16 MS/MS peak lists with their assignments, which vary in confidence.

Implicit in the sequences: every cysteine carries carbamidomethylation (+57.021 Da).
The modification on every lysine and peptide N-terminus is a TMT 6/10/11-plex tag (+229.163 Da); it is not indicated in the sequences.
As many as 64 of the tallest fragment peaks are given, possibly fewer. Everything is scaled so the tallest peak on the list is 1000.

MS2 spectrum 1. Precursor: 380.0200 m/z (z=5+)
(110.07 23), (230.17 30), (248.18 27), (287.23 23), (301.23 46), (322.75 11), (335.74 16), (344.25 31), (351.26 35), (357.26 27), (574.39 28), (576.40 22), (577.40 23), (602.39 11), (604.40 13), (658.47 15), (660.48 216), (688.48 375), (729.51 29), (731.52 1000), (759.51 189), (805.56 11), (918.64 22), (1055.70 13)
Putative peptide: not identified

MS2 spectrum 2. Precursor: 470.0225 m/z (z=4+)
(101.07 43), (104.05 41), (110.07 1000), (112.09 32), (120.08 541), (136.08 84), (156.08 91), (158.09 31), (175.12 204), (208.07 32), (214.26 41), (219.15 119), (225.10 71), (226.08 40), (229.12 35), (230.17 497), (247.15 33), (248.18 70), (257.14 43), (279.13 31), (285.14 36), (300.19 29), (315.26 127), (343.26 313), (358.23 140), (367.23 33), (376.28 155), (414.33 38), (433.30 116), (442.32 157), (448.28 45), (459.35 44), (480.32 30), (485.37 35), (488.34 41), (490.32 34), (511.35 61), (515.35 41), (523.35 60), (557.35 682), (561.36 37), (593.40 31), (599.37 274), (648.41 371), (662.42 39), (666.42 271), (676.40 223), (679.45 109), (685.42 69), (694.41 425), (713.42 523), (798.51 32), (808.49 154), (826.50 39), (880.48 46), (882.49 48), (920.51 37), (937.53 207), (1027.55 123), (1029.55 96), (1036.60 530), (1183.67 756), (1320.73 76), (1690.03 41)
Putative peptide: unidentified

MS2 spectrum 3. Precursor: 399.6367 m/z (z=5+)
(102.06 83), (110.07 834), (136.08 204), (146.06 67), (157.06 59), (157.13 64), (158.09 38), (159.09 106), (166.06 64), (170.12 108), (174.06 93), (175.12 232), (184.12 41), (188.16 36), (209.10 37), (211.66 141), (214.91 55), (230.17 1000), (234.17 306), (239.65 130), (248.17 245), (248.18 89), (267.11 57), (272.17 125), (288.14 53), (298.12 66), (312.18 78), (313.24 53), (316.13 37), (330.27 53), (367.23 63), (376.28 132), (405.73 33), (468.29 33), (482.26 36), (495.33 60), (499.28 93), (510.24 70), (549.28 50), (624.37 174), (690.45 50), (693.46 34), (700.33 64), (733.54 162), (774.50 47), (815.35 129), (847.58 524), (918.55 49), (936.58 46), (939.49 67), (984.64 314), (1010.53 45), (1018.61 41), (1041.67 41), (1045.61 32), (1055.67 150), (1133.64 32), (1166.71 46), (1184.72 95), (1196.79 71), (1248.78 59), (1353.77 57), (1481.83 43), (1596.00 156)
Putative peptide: unidentified

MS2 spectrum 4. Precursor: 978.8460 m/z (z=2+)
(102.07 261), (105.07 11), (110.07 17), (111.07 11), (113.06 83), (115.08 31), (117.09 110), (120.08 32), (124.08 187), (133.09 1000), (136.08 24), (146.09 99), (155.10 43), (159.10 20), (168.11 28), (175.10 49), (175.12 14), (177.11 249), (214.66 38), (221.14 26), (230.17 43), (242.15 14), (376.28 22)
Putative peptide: no peptide assigned

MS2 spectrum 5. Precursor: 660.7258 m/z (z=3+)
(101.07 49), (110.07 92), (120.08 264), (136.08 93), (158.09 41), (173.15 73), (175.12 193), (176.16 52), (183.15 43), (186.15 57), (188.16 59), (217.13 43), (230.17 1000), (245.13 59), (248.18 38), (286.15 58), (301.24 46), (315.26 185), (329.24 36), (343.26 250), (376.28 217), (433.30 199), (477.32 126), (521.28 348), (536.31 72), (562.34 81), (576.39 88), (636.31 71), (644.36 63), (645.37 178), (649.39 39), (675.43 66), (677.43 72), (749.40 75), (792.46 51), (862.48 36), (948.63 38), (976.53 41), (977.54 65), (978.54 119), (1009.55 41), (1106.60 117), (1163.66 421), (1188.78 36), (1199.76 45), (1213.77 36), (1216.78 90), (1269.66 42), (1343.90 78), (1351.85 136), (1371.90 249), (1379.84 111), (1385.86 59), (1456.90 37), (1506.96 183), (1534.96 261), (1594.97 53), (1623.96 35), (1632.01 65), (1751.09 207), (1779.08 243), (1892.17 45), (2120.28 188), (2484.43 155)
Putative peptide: unassigned

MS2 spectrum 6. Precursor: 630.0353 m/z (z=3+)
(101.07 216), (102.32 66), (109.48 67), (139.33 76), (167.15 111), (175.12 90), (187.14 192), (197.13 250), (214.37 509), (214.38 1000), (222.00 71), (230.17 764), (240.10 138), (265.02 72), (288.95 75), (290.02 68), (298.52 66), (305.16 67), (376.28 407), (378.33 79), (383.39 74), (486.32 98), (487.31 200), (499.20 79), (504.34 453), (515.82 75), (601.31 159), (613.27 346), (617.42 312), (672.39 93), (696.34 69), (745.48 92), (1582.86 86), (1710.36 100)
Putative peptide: SGLQREIEELQK [80%]
Annotation:
- 101.07: imm(Q)
- 230.17: whole tag
- 376.28: y1
- 486.32: y2-H2O
- 487.31: b3
- 504.34: y2
- 617.42: y3

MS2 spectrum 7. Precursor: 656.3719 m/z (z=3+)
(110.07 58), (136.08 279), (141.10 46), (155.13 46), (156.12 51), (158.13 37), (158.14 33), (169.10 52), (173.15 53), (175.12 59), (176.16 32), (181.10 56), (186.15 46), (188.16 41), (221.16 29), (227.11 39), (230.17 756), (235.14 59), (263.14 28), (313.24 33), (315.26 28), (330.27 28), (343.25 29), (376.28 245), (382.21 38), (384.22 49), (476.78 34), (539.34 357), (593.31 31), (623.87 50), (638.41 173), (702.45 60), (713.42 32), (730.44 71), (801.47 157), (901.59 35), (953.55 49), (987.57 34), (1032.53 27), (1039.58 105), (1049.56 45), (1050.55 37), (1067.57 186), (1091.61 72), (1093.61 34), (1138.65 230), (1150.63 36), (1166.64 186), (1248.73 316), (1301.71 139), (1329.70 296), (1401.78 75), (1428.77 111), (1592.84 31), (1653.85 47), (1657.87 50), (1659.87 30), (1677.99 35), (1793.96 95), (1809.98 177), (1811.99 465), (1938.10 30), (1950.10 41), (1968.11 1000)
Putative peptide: no reliable match

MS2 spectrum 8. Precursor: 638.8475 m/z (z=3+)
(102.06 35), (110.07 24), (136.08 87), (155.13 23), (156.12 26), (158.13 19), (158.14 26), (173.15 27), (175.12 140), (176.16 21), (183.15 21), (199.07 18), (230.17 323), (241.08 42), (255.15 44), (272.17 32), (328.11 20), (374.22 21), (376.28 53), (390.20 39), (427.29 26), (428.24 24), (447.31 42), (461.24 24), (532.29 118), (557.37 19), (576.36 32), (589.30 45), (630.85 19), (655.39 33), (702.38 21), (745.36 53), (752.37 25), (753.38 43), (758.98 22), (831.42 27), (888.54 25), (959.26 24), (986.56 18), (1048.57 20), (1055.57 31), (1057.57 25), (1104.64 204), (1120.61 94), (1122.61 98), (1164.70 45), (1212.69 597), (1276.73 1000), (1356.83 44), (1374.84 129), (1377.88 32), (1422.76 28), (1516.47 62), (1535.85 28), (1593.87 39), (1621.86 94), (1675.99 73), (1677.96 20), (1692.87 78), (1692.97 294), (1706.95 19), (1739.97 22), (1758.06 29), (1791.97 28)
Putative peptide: unassigned

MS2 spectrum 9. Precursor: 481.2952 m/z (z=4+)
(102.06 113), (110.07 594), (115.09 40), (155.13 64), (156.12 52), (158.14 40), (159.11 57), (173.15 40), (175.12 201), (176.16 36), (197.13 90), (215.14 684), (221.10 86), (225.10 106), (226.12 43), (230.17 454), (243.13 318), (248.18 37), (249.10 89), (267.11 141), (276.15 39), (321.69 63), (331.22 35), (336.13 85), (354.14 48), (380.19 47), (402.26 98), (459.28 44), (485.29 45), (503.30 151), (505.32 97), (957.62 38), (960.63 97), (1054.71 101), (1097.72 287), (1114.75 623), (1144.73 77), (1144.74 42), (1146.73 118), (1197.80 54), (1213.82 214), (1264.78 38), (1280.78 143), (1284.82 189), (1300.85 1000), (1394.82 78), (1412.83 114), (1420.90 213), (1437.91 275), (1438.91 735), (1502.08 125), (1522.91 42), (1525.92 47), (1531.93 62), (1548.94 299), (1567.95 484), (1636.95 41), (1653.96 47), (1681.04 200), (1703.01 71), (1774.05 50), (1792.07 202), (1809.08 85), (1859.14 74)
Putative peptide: none found

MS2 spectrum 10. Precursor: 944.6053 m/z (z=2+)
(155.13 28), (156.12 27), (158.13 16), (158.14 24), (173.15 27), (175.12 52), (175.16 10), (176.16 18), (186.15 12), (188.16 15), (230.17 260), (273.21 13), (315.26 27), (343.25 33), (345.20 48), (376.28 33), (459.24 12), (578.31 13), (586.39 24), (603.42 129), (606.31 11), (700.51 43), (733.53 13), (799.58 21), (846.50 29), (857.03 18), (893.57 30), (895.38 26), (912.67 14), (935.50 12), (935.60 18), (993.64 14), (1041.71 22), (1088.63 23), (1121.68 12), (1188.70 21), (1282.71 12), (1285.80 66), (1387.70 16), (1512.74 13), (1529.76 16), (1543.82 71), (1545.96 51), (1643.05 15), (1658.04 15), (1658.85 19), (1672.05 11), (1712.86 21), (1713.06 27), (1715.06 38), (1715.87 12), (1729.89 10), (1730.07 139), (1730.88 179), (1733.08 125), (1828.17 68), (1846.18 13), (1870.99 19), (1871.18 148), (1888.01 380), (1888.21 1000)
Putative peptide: unidentified

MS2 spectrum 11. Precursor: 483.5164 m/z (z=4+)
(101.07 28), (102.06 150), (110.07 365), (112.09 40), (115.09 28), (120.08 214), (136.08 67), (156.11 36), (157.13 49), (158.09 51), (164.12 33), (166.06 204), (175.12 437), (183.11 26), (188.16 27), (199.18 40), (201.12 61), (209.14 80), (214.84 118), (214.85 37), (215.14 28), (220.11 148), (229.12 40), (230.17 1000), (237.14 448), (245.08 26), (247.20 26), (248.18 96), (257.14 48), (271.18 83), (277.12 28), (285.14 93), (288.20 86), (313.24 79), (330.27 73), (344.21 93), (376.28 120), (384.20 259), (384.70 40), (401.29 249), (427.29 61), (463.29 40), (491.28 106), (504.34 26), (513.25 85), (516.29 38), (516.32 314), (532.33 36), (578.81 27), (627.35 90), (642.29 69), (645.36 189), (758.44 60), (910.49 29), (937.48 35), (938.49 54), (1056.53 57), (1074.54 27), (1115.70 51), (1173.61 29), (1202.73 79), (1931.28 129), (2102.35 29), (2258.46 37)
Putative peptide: unassigned

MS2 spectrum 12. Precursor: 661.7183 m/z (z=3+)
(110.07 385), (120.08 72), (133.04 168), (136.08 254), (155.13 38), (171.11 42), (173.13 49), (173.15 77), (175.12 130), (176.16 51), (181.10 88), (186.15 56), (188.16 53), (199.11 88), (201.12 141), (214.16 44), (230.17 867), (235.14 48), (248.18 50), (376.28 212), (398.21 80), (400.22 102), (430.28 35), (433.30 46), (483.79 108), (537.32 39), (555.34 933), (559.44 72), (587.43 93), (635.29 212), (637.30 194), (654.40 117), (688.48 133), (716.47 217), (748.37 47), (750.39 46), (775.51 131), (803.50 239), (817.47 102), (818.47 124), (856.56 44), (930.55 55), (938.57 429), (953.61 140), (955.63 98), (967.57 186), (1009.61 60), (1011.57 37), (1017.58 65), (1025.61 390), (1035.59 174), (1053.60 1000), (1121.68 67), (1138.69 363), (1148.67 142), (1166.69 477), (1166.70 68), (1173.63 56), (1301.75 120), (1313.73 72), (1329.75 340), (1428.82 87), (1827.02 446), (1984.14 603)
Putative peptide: not identified

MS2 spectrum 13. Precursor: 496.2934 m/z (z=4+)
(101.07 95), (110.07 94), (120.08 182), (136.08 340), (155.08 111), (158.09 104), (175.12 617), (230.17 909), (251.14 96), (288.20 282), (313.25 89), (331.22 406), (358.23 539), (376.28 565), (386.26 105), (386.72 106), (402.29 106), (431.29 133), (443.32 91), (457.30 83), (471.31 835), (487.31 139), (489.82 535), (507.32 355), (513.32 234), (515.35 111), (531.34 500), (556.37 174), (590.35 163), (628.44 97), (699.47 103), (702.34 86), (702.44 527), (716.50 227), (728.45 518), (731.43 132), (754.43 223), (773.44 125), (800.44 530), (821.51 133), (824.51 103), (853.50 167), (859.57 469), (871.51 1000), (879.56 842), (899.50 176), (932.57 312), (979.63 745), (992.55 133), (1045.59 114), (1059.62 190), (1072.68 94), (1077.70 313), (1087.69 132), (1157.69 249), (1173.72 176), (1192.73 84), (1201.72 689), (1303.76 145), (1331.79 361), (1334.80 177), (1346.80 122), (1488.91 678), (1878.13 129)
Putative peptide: unassigned

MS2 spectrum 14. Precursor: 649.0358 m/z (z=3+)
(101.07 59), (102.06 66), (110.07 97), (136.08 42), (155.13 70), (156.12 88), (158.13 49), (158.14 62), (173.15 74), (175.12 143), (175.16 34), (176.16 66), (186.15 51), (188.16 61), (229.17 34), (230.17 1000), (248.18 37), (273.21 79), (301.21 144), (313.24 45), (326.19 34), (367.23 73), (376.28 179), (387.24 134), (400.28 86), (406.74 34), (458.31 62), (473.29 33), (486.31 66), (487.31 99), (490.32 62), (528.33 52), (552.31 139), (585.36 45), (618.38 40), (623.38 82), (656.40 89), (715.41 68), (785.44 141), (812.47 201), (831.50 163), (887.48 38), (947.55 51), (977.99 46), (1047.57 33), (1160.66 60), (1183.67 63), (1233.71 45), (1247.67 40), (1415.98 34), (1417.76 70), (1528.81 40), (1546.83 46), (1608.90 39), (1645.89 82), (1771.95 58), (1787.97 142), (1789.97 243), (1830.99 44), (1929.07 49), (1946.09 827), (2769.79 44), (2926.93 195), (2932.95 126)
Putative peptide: AVQGAELSEAGNGKR [95%]
Calculated monoisotopic mass: 1944.0794 Da | Share of listed intensity explained: 34% | Residues whose order the peaks leave open: S8-E9, A10-K14
Annotation:
- 101.07: imm(Q)
- 102.06: imm(E)
- 175.12: y1
- 230.17: whole tag
- 273.21: a1
- 301.21: b1
- 400.28: b2
- 528.33: b3
- 585.36: b4
- 656.40: b5
- 785.44: b6
- 831.50: y6
- 1047.57: y8
- 1160.66: y9
- 1417.76: y12
- 1528.81: y13-NH3

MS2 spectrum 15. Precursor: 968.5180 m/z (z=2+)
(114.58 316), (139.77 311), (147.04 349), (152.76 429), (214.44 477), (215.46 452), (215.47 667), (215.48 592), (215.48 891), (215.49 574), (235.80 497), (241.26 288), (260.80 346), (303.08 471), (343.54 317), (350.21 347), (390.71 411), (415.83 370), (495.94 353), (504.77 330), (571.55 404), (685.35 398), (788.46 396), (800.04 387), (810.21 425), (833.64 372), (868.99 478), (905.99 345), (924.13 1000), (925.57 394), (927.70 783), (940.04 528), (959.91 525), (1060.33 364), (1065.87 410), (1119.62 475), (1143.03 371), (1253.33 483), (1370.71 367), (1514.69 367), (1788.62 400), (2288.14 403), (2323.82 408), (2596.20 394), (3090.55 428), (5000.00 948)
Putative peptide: KEAGQM[Oxidation]QNLESAR [60%]
Annotation:
- 1119.62: b6

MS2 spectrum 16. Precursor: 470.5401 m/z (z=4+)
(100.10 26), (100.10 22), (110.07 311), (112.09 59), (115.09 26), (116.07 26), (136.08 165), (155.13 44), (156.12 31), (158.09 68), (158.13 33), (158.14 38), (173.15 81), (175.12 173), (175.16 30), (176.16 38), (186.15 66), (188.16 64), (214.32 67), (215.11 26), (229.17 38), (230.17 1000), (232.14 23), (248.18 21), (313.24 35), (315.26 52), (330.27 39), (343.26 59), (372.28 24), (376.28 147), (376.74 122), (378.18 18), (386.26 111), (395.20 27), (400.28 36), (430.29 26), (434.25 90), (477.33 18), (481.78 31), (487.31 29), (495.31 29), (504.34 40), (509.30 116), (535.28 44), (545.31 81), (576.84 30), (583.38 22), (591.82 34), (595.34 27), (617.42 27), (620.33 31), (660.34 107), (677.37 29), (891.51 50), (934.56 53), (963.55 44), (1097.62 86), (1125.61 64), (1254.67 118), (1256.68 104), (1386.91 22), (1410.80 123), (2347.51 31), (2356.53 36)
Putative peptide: unknown

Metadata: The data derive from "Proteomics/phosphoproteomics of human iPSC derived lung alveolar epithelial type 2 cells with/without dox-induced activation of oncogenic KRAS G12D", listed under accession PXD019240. Biological source: Homo sapiens. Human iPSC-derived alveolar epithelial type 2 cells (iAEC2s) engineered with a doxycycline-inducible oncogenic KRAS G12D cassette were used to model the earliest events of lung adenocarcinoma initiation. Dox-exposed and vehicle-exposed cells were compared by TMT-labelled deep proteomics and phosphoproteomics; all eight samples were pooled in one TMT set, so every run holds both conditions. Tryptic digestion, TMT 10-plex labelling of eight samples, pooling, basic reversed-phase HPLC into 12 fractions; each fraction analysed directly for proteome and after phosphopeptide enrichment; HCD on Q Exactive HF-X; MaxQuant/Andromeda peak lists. The proteins underwent trypsin digestion. The measurements were made on Q Exactive HF-X. The software merged each recognised isotope cluster into one peak at charge 1.